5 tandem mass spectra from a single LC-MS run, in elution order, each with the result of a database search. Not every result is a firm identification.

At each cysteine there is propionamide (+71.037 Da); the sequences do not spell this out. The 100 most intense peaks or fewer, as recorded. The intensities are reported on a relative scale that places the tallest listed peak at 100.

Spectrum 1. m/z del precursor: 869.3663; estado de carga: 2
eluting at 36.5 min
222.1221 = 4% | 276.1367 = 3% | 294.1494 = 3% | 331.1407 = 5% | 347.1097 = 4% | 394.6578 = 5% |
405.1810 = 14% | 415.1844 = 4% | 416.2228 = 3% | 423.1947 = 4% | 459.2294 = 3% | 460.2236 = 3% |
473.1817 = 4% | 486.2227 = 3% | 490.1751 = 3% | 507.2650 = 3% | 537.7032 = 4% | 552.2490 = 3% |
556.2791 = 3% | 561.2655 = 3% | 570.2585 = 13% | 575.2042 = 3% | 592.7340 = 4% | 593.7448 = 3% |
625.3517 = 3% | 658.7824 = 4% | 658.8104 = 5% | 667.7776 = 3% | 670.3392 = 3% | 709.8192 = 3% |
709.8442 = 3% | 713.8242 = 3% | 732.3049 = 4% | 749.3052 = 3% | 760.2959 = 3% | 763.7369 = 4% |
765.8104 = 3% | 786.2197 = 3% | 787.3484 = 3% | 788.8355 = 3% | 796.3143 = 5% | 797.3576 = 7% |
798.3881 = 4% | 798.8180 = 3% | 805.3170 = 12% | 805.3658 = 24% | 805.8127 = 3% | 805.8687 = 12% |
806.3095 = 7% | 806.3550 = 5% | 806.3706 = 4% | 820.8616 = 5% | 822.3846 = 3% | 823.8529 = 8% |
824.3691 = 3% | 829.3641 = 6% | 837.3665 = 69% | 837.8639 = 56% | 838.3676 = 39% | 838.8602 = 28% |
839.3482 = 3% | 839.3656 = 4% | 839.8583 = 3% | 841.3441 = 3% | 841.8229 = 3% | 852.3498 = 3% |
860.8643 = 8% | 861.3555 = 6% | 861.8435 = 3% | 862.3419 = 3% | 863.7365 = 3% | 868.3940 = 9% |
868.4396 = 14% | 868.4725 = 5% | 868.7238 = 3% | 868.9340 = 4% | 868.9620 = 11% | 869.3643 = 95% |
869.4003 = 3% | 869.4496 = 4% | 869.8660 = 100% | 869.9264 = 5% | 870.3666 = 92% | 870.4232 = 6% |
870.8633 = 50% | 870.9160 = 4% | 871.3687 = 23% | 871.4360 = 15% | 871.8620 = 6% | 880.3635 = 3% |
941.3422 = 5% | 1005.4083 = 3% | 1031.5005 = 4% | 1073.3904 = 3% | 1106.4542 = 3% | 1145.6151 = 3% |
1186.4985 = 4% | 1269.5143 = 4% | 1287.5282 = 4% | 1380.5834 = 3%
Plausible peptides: {"KMEM[Dioxidation]EMEQVFEM[Oxidation]K": 0.45, "KM[Dioxidation]EMEMEQVFEM[Oxidation]K": 0.35, "KMEMEM[Dioxidation]EQVFEM[Oxidation]K": 0.10}
Source protein: Septin-7 (SEPTIN7, Q16181); Taxon: Homo sapiens
Labelled peaks for the leading candidate: y2-H2O at 276.1367; y2 at 294.1494; y3-H2O at 405.1810; y3 at 423.1947; y4-H2O at 552.2490; y4 at 570.2585; b12++ at 796.3143; y12++ at 805.3170; y12++ isotope at 805.8127; precursor-CH4SO++ at 837.3665; precursor-CH4SO++ isotope at 837.8639; precursor-CH4SO++ 2nd isotope at 838.3676; precursor-NH3++ at 860.8643; precursor++ at 869.3643; precursor++ isotope at 869.8660; precursor++ 2nd isotope at 870.3666; precursor++ 3rd isotope at 870.8633; b7 at 941.3422; y9 at 1186.4985

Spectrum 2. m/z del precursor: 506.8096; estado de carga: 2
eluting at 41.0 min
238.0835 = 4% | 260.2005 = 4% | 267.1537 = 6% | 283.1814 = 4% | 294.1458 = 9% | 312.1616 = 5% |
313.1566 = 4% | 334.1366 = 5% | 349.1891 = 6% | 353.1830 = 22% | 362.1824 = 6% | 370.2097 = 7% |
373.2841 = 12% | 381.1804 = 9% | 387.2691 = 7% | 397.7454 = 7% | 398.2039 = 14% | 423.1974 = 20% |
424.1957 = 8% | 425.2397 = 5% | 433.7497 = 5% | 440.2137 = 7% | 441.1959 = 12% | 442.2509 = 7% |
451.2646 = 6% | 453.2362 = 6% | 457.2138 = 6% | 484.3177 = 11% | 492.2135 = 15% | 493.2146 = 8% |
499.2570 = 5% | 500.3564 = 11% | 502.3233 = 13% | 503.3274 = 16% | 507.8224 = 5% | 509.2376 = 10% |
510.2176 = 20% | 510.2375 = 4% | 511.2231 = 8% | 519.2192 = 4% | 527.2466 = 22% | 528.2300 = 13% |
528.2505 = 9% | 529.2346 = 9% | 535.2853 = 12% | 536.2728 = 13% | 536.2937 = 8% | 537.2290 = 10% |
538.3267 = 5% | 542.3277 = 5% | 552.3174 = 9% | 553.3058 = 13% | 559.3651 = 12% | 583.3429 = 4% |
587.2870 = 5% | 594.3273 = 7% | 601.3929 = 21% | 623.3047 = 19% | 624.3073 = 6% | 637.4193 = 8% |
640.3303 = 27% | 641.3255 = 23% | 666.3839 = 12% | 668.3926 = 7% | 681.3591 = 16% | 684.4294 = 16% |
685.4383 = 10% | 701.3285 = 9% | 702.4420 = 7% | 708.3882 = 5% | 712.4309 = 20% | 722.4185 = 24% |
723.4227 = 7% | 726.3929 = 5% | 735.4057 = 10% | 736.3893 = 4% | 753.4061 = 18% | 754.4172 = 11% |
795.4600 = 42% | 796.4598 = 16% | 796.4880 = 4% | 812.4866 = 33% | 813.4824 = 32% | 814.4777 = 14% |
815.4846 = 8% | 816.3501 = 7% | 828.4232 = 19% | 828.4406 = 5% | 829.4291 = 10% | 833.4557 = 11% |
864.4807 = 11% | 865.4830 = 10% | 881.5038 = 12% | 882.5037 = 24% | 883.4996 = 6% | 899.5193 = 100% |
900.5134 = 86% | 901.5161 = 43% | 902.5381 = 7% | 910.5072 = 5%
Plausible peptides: {"ISQT[Dehydrated]VEILK": 0.85, "another sequence or form": 0.15}
Explained intensity: 30%; Source protein: Septin-5 (SEPTIN5, Q99719); Taxon: Homo sapiens
Labelled peaks: y2 at 260.2005; y3 at 373.2841; y7-H2O++ at 397.7454; internal-SQT[Dehydrated]V at 398.2039; internal-T[Dehydrated]VEI at 425.2397; internal-QT[Dehydrated]VE at 440.2137; y4-H2O at 484.3177; y4 at 502.3233; y5 at 601.3929; b6-NH3 at 623.3047; b6-NH3 isotope at 624.3073; b6 at 640.3303; y6 at 684.4294; y6 isotope at 685.4383; b7-H2O at 735.4057; b7-NH3 at 736.3893; y7-NH3 at 795.4600; y7-NH3 isotope at 796.4598; y7 at 812.4866; y8-H2O at 881.5038; y8 at 899.5193

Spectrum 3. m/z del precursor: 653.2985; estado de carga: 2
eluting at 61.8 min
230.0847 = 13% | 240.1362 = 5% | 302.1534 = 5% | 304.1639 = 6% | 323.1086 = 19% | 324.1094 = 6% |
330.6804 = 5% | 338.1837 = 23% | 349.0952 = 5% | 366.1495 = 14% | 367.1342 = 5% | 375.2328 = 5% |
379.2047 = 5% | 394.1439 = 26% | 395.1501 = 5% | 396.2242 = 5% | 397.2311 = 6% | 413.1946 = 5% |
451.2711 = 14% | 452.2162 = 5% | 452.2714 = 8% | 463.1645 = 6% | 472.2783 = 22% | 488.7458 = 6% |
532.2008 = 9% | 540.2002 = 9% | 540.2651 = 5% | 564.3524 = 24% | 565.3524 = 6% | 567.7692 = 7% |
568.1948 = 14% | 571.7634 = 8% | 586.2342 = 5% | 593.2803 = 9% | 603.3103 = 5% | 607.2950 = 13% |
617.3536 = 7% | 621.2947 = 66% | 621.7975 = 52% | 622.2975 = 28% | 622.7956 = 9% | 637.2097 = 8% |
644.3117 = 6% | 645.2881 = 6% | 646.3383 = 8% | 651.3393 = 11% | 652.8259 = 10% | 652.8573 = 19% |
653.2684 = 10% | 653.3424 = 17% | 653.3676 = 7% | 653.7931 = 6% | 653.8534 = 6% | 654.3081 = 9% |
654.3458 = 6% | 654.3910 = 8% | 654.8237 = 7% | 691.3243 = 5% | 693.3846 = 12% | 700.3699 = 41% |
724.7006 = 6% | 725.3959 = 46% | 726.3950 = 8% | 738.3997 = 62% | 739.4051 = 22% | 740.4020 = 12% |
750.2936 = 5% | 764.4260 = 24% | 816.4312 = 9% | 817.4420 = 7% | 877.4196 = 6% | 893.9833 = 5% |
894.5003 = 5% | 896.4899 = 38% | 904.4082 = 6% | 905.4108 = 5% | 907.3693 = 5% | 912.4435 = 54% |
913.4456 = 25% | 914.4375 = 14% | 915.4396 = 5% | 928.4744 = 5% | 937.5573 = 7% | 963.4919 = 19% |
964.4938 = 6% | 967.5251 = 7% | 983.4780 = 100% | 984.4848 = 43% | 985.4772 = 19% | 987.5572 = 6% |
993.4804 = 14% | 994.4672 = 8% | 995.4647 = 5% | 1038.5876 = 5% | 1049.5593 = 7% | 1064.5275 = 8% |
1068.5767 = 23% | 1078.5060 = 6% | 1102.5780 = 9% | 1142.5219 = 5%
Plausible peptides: not identified

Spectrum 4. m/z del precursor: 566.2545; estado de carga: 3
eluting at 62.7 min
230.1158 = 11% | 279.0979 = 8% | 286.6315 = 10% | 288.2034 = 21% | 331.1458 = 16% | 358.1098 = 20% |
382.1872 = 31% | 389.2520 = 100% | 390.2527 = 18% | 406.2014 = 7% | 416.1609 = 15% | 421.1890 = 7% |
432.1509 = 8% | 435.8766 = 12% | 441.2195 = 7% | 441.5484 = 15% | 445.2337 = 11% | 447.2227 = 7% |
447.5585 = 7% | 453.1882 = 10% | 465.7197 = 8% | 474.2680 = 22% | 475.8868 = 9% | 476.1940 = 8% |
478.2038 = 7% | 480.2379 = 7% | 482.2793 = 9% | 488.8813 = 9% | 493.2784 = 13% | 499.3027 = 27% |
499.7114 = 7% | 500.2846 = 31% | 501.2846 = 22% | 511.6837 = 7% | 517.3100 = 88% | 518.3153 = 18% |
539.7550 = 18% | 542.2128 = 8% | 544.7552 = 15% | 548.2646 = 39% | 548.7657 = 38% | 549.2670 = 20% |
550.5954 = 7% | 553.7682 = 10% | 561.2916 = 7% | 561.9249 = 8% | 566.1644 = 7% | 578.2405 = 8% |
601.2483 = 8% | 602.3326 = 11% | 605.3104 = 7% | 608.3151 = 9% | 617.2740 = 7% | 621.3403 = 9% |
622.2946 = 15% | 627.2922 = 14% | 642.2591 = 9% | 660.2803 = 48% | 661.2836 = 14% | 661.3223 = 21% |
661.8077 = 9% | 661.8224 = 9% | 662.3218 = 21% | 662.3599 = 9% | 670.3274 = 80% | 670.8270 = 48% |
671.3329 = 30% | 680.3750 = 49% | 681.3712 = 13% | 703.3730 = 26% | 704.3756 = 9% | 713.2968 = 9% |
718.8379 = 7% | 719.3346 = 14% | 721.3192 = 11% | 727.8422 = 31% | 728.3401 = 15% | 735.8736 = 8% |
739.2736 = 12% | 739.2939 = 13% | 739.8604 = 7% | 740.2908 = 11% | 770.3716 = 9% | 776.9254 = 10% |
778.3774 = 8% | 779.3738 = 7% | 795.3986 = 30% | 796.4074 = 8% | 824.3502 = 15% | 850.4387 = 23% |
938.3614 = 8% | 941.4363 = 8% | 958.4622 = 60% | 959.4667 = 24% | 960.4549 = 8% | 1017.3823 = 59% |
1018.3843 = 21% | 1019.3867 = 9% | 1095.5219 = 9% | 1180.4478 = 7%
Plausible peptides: {"[Glu->pyro-Glu]-EMDPFHYDYQTLR": 0.70, "another sequence or form": 0.30}
Labelled peaks: internal-QT at 230.1158; internal-YD at 279.0979; y2 at 288.2034; b3 at 358.1098; internal-PFH at 382.1872; y3 at 389.2520; y3 isotope at 390.2527; internal-HYD at 416.1609; y10+++ at 447.2227; y10+++ isotope at 447.5585; y4-H2O at 499.3027; y4-NH3 at 500.2846; y4-NH3 isotope at 501.2846; y4 at 517.3100; y4 isotope at 518.3153; y8-NH3++ at 539.7550; y8++ at 548.2646; y8++ isotope at 548.7657; y8++ 2nd isotope at 549.2670; internal-PFHYD at 660.2803; internal-PFHYD isotope at 661.2836; y10-H2O++ at 661.3223; y10-NH3++ at 661.8077; y10-H2O++ isotope at 661.8224; y5-H2O at 662.3599; y10++ at 670.3274; y10++ isotope at 670.8270; y10++ 2nd isotope at 671.3329; y5 at 680.3750; y11-H2O++ at 718.8379; y11-NH3++ at 719.3346; y11++ at 727.8422; y11++ isotope at 728.3401; b6 at 739.2939; b6 isotope at 740.2908; y6-NH3 at 778.3774; y6-NH3 isotope at 779.3738; y6 at 795.3986; y6 isotope at 796.4074; y7-NH3 at 941.4363; y7 at 958.4622; y7 isotope at 959.4667; b8 at 1017.3823; b8 isotope at 1018.3843; b8 2nd isotope at 1019.3867; y8 at 1095.5219; b9 at 1180.4478

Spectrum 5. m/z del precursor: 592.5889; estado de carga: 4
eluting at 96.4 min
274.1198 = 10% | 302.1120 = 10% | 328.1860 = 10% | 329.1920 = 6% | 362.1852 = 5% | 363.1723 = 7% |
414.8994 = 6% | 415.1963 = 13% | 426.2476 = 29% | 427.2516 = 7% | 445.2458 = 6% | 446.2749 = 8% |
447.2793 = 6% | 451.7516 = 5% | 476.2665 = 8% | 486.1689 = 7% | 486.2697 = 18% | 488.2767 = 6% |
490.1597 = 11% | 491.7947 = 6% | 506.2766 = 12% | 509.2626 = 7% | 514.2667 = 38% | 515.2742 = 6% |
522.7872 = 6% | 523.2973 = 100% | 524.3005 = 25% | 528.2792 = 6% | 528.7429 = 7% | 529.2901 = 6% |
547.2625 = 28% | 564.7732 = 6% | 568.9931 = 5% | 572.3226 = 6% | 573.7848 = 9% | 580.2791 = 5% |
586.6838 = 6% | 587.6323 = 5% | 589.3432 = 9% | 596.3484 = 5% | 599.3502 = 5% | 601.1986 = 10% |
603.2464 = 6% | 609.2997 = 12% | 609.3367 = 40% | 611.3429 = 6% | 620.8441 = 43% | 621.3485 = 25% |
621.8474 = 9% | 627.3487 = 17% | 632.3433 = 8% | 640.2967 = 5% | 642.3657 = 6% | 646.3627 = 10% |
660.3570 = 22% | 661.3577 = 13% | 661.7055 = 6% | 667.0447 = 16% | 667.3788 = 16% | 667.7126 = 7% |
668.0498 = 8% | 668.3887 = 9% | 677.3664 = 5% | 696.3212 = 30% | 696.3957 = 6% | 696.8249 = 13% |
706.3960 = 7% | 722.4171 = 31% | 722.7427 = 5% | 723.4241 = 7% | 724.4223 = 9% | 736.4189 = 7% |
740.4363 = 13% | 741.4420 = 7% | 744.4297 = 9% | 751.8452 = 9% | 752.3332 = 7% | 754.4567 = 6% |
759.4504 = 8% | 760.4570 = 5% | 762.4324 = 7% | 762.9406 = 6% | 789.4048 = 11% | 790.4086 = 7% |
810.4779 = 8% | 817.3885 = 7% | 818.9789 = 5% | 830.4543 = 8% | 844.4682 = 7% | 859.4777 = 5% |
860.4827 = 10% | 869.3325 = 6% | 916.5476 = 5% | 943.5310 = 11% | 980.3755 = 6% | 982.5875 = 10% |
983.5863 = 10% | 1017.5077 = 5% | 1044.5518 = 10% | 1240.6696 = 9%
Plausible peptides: {"ALPSPQHILGLPVGQHIYLSAR": 0.99}
Explained intensity: 33%; Source protein: NADH-cytochrome b5 reductase 3 (CYB5R3, P00387); Taxon: Homo sapiens
Labelled peaks: y4 at 446.2749; y9-NH3++ at 514.2667; y9++ at 522.7872; internal-PSPQH at 547.2625; y10++ at 572.3226; internal-PQHIL at 589.3432; y5 at 609.3367; y11++ at 620.8441; y11++ isotope at 621.3485; y11++ 2nd isotope at 621.8474; internal-PQHILG at 646.3627; y18+++ at 667.0447; y18+++ isotope at 667.3788; y18+++ 2nd isotope at 667.7126; y18+++ 3rd isotope at 668.0498; y6 at 722.4171; y6 isotope at 723.4241; y14++ at 762.4324; y14++ isotope at 762.9406; y15-NH3++ at 810.4779; y15++ at 818.9789; b8 at 844.4682; y7 at 859.4777; y9 at 1044.5518; y11 at 1240.6696

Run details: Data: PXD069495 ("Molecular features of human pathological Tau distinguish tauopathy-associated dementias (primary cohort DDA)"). The biological source of the sample is Homo sapiens. Sample conditions: material: cerebral cortex; clinical group: chronic traumatic encephalopathy; extract: sarkosyl-insoluble fraction. Cleavage enzyme: trypsin. Analysis was carried out on timsTOF Pro.